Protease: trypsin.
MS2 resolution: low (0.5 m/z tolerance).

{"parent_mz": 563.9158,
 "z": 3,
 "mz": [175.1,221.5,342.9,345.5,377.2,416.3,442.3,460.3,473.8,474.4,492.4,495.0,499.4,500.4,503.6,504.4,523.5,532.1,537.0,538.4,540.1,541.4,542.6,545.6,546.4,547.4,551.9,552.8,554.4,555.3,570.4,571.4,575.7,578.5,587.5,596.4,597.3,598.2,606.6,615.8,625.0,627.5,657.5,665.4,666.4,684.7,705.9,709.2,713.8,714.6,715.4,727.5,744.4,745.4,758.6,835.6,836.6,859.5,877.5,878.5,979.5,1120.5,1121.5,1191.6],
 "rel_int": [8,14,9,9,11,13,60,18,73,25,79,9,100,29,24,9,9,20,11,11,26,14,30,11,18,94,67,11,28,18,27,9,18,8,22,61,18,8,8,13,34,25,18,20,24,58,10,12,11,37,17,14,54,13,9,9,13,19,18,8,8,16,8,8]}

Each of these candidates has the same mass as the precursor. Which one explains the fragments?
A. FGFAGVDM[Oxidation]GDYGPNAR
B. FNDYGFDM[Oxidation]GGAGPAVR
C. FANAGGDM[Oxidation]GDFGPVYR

B, that is, FNDYGFDM[Oxidation]GGAGPAVR. The b and y ion matches total 1 for A, 22 for B and 2 for C.

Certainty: secure, 99%
Matched peaks: 499.4 = y5 | 547.4 = y11^2+ | 473.8 = y10^2+ | 551.9 = b10-18^2+ | 596.4 = b11^2+ | 442.3 = y4 | 744.4 = b6 | 714.6 = y14^2+ | 625.0 = b12^2+ | 500.4 = y5 isotope | 570.4 = y6 | 627.5 = y7 | 587.5 = b11-18^2+ | 859.5 = b7 | 657.5 = y13^2+ | 575.7 = y12^2+ | 1120.5 = b10 | 745.4 = b6 isotope | 615.8 = b12-18^2+ | 416.3 = y9^2+ | 377.2 = b3 | 705.9 = y14-18^2+ | 342.9 = y8^2+ | 758.6 = b15^2+ | 571.4 = y6 isotope | 523.5 = b9-18^2+ | 175.1 = y1 | 1121.5 = b10 isotope | 1191.6 = b11